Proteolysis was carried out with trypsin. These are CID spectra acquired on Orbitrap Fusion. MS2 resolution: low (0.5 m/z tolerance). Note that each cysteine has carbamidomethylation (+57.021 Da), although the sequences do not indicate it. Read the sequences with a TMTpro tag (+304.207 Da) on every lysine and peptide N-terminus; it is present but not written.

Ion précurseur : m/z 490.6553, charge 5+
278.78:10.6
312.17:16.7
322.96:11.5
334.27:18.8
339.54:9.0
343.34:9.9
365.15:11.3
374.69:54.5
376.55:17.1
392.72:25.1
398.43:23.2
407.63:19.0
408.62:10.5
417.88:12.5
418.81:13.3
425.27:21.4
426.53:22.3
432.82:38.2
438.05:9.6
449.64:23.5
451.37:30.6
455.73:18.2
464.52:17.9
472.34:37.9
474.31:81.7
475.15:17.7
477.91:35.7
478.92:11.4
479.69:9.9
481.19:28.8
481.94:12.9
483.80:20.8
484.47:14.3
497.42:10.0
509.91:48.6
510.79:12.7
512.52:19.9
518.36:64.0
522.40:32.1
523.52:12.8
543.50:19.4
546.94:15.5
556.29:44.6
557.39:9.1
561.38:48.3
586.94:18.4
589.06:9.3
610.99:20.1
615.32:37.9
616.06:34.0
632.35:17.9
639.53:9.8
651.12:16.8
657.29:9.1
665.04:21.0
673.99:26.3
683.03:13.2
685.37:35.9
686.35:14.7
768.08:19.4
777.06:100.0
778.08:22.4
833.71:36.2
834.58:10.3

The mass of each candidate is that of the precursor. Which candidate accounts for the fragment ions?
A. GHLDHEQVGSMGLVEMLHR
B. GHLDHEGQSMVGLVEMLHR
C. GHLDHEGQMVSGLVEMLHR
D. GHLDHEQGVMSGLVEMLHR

Candidate A.

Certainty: 99%
Assigned peaks: 312.17 [y2] | 334.27 [a1] | 425.27 [y3] | 432.82 [b5(2+)] | 477.91 [y8(2+)] | 497.42 [b6(2+)] | 518.36 [b12(3+)] | 543.50 [y9(2+)] | 556.29 [y4] | 557.39 [y4 13C] | 561.38 [b7(2+)] | 586.94 [y10(2+)] | 610.99 [b8(2+)] | 615.32 [y11(2+)] | 639.53 [b9(2+)] | 665.04 [y12(2+)] | 683.03 [b10(2+)] | 685.37 [y5] | 686.35 [y5 13C] | 777.06 [b12(2+)] | 833.71 [b13(2+)]